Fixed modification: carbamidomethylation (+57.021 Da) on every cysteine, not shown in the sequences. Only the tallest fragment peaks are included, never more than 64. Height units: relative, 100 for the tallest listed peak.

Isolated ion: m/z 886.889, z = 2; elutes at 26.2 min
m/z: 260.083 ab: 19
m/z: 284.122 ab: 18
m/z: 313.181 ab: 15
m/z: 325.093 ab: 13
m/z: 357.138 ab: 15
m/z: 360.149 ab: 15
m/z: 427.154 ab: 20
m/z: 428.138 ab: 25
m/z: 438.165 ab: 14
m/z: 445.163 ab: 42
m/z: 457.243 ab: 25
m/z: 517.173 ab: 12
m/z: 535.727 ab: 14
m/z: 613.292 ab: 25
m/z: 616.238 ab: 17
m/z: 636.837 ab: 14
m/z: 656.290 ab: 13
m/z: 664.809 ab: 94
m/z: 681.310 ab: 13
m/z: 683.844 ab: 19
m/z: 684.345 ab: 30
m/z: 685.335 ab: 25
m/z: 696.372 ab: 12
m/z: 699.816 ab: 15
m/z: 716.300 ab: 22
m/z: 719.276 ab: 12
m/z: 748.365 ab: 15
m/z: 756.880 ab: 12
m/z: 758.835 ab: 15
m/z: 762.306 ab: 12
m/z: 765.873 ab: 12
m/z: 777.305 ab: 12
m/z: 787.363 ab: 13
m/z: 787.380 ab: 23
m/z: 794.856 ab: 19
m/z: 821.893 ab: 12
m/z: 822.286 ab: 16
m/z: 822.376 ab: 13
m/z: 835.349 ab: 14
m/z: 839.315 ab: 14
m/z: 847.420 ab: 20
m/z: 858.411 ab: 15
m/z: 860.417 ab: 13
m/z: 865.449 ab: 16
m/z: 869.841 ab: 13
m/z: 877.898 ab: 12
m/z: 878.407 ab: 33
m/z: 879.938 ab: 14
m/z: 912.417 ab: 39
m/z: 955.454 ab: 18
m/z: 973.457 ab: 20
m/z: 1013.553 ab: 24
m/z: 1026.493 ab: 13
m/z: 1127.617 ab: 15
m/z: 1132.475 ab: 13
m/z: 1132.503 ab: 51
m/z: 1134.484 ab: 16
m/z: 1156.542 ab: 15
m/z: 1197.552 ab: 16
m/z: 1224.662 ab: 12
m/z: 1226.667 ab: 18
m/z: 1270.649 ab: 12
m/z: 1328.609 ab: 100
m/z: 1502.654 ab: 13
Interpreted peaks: y3 +YFK = 457.243; y6 +CGL = 787.380; y7 +A = 858.411; y11 = 1328.609; y11^2 = 664.809; b5 = 445.163; y11-NH3^2 = 656.290; b5-H2O = 427.154; b5-NH3 = 428.138; SGDP internal = 357.138
Interpretation: NASGDPVCNACGLYFK
Confidence: highly likely, 90%
Formula: C75H113N21O25S2
Calculated monoisotopic mass: 1771.7658 Da
Bonds covered: 4 of 15
Protein's organism: Mus musculus
Precursor neutral mass: 1771.763 Da
Order not fixed by the main ion series: N1-D5, P6-N9, C11-L13, Y14-K16

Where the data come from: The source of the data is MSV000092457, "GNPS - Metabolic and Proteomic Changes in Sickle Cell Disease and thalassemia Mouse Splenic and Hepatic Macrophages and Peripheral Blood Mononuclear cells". Biological source: Mus musculus. Experimental condition: material: spleen macrophages; health: beta-thalassemia; genotype: Hbbth3/+ (heterozygous beta1/beta2 globin deletion). Protease for the digest: trypsin. Spectra from timsTOF Pro 2.